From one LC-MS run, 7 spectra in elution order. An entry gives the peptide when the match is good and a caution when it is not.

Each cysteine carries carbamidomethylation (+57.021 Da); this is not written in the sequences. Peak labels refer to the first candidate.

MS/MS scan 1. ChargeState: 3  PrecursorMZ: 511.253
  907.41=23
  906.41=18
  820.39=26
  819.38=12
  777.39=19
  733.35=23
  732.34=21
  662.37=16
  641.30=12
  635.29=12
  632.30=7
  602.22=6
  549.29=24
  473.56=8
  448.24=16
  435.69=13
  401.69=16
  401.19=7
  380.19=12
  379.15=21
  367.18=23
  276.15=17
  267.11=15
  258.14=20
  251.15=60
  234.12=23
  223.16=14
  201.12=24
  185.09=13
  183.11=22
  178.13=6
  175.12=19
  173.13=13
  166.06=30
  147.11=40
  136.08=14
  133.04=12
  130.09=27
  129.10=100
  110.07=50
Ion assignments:
ion	m/z
H immonium	110.07
y1-H2O	129.10
y1-NH3	130.09
C(cam) immonium	133.04
y1	147.11
a2	223.16
b2	251.15
y2-H2O	258.14
int. HE	267.11
y2	276.15
b3	380.19
b7++	435.69
y4	448.24
y12+++	473.56
y5	549.29
y11-H2O++	632.30
y11++	641.30
y6	662.37
y7	777.39
Match: LHESCKDLTTAEK [99%]
Modifications: only the fixed ones; Share of listed intensity explained: 56%; Cleavages seen: 9 of 12; Protein's organism: Homo sapiens

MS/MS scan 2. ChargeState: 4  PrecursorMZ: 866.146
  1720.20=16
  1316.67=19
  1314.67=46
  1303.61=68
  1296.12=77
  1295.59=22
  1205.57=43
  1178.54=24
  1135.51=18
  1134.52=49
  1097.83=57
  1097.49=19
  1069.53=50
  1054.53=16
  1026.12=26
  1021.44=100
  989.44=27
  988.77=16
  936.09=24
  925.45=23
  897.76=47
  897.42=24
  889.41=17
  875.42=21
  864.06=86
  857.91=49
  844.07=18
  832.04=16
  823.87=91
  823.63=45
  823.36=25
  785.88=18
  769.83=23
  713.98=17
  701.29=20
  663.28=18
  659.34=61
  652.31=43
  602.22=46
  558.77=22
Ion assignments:
ion	m/z
int. PTQCD	602.22
y5	663.28
int. PTQCDV	701.29
y22+++	864.06
y25+++	988.77
y8	1021.44
y28+++	1097.49
y9	1134.52
y10	1205.57
y22++	1295.59
Match: AVPTQCDVPPNSRFDCAPDKAITQEQCEAR picked at isotope +1 [40%] or AVPTQ[+0.9840]CDVPPNSRFDCAPDKAITQEQCEAR [15%]

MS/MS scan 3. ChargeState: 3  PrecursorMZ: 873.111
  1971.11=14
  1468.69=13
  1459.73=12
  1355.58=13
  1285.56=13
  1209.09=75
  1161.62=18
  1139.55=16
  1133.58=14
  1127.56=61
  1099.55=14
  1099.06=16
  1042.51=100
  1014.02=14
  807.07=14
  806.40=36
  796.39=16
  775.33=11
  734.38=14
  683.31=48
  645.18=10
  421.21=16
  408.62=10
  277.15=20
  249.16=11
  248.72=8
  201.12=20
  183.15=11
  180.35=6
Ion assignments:
ion	m/z
b2	201.12
int. LY-CO	249.16
int. LY	277.15
b4	421.21
y7	683.31
y8	796.39
y21++	1014.02
y22++	1042.51
y23++	1099.06
y24++	1127.56
y25++	1209.09
y14	1285.56
Match: SLYGLGGSKRISIGGGSCAISGGYGSR [90%]
Modifications: only the fixed ones; Share of listed intensity explained: 64%; Cleavages seen: 8 of 26

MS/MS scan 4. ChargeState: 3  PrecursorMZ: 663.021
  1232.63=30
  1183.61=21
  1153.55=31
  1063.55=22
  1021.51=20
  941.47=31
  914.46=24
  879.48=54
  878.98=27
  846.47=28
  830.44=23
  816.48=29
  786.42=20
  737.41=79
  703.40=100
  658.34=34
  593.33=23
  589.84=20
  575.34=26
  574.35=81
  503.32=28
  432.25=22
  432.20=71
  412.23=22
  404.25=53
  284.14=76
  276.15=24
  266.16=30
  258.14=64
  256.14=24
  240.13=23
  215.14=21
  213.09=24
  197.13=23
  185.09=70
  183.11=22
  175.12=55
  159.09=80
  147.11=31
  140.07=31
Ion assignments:
ion	m/z
y1	147.11
W immonium	159.09
int. IT-H2O	197.13
b2-H2O	213.09
int. IT	215.14
int. PW-CO	256.14
y2-H2O	258.14
y2	276.15
int. PW	284.14
y3	404.25
int. PWK	412.23
y4	503.32
y5	574.35
y6	703.40
y13++	737.41
y7	816.48
y14++	830.44
y15++	878.98
y15++ iso1	879.48
b10-H2O	1153.55
y11	1232.63
Match: ETPWKITDAELEAVKEK [99%]
Modifications: none; Share of listed intensity explained: 61%; Cleavages seen: 11 of 16; Protein's organism: Homo sapiens

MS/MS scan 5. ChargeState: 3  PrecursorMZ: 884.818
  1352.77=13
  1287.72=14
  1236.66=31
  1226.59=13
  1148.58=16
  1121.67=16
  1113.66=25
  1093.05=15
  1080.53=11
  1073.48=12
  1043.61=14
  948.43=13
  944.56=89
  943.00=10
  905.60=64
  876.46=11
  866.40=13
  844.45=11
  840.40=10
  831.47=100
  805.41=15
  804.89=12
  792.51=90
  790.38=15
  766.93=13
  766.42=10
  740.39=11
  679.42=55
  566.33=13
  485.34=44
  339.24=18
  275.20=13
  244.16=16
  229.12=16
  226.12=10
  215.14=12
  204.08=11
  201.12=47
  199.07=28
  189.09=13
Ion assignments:
ion	m/z
int. EV-CO	201.12
int. LT	215.14
int. EV	229.12
y2	275.20
int. PLK	339.24
y4	485.34
b5	566.33
b6	679.42
b13++	740.39
b7	792.51
y8	831.47
b8	905.60
y9	944.56
y10	1043.61
b10	1121.67
y12	1287.72
Match: RPNVVLLLTDDQDEVLGGMTPLKK picked at isotope +1 [90%]
Modifications: none; Share of listed intensity explained: 64%; Cleavages seen: 12 of 23; Protein's organism: Homo sapiens

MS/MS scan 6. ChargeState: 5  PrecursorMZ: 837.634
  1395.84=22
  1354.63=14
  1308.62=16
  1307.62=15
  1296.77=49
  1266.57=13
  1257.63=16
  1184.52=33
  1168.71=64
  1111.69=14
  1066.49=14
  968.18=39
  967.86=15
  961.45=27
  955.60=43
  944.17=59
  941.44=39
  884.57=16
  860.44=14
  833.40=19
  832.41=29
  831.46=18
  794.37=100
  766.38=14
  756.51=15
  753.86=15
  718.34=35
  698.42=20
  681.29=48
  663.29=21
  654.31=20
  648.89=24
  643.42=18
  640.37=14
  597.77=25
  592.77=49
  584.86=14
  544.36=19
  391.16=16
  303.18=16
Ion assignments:
ion	m/z
y3	303.18
int. FNE	391.16
y5	544.36
y12++	584.86
b11++	592.77
y13-NH3++	640.37
y6	643.42
y13++	648.89
b7-H2O	663.29
b7	681.29
y14++	698.42
y7	756.51
a8	766.38
b8	794.37
y8	884.57
b9	941.44
y26+++	944.17
y9	955.60
y27+++	967.86
y27+++ iso1	968.18
y11	1111.69
y12	1168.71
b11	1184.52
b12-NH3	1266.57
y13	1296.77
b13	1354.63
y14	1395.84
Match: AHGQESAIFNEVAPGYFSRDGWQLQVQGGVAQLVIKGAR [90%]
Modifications: none; Share of listed intensity explained: 76%; Cleavages seen: 16 of 38; Protein's organism: Homo sapiens

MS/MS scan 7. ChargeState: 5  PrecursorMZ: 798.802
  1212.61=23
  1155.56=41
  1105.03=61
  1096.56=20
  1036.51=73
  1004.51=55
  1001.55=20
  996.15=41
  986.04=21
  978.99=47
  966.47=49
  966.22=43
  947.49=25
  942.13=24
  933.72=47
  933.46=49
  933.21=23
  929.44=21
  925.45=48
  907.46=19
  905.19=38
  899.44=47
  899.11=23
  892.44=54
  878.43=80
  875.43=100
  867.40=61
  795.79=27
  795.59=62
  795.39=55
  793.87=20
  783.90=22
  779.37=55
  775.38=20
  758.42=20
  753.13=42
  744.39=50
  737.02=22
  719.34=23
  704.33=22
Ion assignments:
ion	m/z
y6	704.33
y18+++	737.02
b6	744.39
b13-NH3++	775.38
b13++	783.90
y7	867.40
b7	875.43
y16++	978.99
y25+++	996.15
y17++	1036.51
y18++	1105.03
y19++	1155.56
Match: KMLEEIMKYEASILTHDSSIRYLQEIYNSNNQK picked at isotope +1 [90%]
Modifications: none; Share of listed intensity explained: 35%; Cleavages seen: 10 of 32; Protein's organism: Homo sapiens

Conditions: Material from Homo sapiens was analysed. Conditions of this sample: material: urine; method: MStern blot, Q Exactive, 75 min gradient, DDA. The proteins had been digested by trypsin. Frag. method: HCD.